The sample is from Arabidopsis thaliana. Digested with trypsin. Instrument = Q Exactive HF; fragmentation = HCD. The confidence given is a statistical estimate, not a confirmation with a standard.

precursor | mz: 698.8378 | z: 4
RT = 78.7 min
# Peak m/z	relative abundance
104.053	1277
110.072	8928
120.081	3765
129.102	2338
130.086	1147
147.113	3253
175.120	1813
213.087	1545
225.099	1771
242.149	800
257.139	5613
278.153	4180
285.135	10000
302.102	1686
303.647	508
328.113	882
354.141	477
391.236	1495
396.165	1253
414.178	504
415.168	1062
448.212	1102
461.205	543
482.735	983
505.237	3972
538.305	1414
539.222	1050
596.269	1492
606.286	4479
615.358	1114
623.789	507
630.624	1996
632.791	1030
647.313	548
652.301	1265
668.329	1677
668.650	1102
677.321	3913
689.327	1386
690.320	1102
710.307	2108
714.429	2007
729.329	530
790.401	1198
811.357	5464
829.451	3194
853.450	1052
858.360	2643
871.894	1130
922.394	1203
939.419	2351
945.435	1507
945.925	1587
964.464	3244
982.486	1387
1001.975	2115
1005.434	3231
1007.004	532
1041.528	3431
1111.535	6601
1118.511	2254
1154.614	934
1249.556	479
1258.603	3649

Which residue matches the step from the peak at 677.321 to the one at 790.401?
The residue mass of leucine or isoleucine (L/I) is 113.084, which matches the gap of 113.080.

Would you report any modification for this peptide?
Nope.

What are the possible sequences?
SHEGQIQSLDFHPHEFLLATGSADR
Confidence in the match: very high

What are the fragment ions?
mz,ion
110.07,imm. H
606.29,y6
505.24,y5
677.32,y7
120.08,imm. F
1001.98,b17^2+
630.62,b16^3+
175.12,y1
225.10,b2
668.33,b17^3+
945.44,b16^2+
652.30,b6
790.40,y8
871.89,b15^2+
448.21,y4
690.32,b12^2+
539.22,b5
1007.00,y18^2+
303.65,y6^2+
354.14,b3
Likely interfering peptide: HFEESVEFLMK, charge 2, m/z 698.34; its peaks: y1 147.11, y2 278.15, b2 285.14, y3 391.24, b3 414.18, y4 538.31, y7 853.45, b7 858.36, y8 982.49, b8 1005.43, y9 1111.54, b9 1118.51, b10 1249.56, y10 1258.60